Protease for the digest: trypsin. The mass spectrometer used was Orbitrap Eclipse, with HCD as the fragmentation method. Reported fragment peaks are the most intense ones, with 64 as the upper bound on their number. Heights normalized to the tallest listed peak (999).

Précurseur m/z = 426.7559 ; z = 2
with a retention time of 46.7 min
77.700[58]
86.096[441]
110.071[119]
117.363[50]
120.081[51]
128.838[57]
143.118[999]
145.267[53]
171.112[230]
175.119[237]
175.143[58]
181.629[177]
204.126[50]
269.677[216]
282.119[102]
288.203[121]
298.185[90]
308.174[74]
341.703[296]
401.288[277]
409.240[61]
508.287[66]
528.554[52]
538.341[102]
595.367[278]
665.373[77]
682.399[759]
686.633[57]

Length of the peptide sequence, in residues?
Residues: 8.

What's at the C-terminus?
R = arginine.

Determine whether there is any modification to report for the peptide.
No, nothing to report.

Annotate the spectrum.
175.119 (y1 +R) | 288.203 (y2 +L) | 401.288 (y3 +I) | 538.341 (y4 +H) | 269.677 (y4^2) | 595.367 (y5 +G) | 298.185 (y5^2) | 682.399 (y6 +S) | 341.703 (y6^2) | 171.112 (b2 +GL) | 665.373 (y6-NH3) | 143.118 (a2) | 282.119 (internal-SGH) | 308.174 (internal-GHI) | 86.096 (imm. L/I) | 110.071 (imm. H)

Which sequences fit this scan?
GLSGHILR - near certain, 99%

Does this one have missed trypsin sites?
No missed sites.

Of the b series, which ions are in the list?
b2.

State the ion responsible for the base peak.
m/z 143.118 is due to a2, that is, the first 2 residues (GL), charge 1+, minus CO.

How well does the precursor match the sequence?
The error is -0.6 ppm relative to the theoretical m/z of 426.7561.